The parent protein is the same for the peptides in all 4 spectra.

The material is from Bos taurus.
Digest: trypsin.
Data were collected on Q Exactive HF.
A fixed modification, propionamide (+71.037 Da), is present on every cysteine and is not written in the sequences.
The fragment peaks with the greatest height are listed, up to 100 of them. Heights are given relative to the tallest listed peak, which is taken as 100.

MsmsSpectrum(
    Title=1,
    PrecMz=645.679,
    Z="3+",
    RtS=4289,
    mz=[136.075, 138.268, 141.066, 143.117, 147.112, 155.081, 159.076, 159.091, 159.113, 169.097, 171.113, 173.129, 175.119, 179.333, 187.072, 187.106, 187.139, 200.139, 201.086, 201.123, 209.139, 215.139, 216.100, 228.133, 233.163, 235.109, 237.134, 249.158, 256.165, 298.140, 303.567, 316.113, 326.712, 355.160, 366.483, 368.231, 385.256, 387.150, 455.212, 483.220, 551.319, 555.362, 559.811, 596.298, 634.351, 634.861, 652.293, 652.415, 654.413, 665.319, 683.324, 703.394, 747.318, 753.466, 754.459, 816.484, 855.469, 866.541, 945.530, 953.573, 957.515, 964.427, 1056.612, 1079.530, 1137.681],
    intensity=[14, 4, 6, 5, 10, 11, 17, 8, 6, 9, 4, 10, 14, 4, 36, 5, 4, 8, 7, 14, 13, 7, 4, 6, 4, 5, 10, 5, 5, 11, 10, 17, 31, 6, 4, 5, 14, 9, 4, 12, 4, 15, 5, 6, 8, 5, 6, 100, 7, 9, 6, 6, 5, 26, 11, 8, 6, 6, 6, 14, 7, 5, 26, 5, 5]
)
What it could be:
1. GEEAPAEGGALSLTPGLPIR - firm
Annotation:
y1 175.119
y3 385.256
y5 555.362
y6 652.415
y6 2+ 326.712
y7 753.466
y8 866.541
y9 953.573
y11 1137.681
b2 187.072
b3 316.113
b4 387.150
y3-NH3 368.231
b11-H2O 964.427
a2 159.076
internal GL-CO 143.117
internal PG 155.081
internal AP 169.097
internal GL 171.113
internal LS-CO 173.129
internal EA 201.086
internal LS 201.123
internal LT 215.139
internal EAP 298.140
internal PAEG 355.160
internal PAEGGA 483.220

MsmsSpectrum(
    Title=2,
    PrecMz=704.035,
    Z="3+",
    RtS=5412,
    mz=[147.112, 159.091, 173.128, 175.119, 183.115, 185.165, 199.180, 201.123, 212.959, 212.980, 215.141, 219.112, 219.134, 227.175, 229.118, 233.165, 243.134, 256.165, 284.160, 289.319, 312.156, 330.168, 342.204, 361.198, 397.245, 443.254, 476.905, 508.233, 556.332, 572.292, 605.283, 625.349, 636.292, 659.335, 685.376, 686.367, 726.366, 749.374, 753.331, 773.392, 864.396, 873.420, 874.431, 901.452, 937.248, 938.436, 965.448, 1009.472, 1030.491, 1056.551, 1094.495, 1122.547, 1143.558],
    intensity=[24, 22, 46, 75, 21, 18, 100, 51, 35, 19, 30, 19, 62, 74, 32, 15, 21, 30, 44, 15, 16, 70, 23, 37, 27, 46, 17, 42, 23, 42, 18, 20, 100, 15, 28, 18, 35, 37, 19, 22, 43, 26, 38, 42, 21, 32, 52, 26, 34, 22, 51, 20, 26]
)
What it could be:
1. LLTDLLFSIETDIQM[+15.9949]WR - firm
Annotation:
y1 175.119
y2 361.198
y3 508.233
y4 636.292
y5 749.374
y6 864.396
y7 965.448
y8 1094.495
b2 227.175
b4 443.254
b5 556.332
y4-CH4SO 572.292
y5-CH4SO 685.376
y7-CH4SO 901.452
y8-CH4SO 1030.491
a2 199.180
internal LTD-H2O 312.156
internal LTD 330.168
internal DLL 342.204
W immonium 159.091

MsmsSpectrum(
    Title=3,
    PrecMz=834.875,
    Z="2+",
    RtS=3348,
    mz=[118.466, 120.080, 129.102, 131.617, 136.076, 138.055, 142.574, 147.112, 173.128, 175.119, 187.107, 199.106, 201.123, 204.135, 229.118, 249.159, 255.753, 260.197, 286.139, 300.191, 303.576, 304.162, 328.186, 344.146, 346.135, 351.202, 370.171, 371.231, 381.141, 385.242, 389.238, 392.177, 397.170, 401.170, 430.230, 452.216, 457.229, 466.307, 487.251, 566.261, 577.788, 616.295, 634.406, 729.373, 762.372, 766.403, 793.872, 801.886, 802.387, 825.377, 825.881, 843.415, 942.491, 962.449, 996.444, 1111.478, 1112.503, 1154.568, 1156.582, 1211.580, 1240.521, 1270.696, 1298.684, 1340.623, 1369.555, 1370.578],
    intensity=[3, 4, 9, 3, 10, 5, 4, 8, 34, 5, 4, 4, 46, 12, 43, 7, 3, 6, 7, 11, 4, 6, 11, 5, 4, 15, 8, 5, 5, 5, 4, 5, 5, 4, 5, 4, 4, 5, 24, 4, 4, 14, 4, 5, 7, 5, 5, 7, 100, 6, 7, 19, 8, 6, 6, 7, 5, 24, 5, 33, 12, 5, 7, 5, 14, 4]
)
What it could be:
1. SIVEEDDDDYVELK - firm
Annotation:
y1 147.112
y2 260.197
y3 389.238
y6 766.403
y8 996.444
y9 1111.478
y10 1240.521
y11 1369.555
b2 201.123
b3 300.191
y1-H2O 129.102
y3-H2O 371.231
a2 173.128
Y immonium 136.076

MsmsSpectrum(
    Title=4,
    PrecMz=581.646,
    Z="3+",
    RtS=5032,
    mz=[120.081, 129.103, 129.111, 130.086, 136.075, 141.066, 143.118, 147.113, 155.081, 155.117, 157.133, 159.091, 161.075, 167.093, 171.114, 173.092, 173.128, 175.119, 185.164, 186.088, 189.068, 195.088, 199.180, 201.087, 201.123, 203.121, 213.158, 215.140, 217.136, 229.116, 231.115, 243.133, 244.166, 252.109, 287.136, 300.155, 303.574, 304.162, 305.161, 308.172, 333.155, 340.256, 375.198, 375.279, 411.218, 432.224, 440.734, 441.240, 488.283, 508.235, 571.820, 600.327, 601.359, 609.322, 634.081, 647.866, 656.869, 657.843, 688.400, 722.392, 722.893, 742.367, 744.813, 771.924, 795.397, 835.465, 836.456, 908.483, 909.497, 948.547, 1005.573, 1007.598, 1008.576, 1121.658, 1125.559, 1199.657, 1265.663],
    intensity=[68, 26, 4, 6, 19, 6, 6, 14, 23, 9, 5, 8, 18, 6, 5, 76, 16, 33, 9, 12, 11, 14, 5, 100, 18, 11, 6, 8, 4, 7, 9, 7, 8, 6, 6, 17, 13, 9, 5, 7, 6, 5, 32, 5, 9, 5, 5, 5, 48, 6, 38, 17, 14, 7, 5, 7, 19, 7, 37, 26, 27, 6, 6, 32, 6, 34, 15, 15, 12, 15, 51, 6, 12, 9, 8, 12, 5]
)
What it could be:
1. AEVMLGHGLFSLLAER - firm
Annotation:
y1 175.119
y2 304.162
y3 375.198
y4 488.283
y5 601.359
y6 688.400
y7 835.465
y8 948.547
y9 1005.573
y10 2+ 571.820
y11 1199.657
y11 2+ 600.327
y12 2+ 656.869
y13 2+ 722.392
y14 2+ 771.924
y15 2+ 836.456
b2 201.087
b3 300.155
y2-NH3 287.136
y12-H2O 2+ 647.866
a2 173.092
internal LG-CO 143.118
internal GH-CO 167.093
internal LG 171.114
internal SL-CO 173.128
internal GH 195.088
internal SL 201.123
internal VM-CO 203.121
internal EV 229.116
internal VM 231.115
internal GHG 252.109
internal LGH 308.172
F immonium 120.081
y13 2+ isotope 722.893

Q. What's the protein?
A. Lipopolysaccharide-responsive and beige-like anchor protein (LRBA, A0A3Q1MGD3).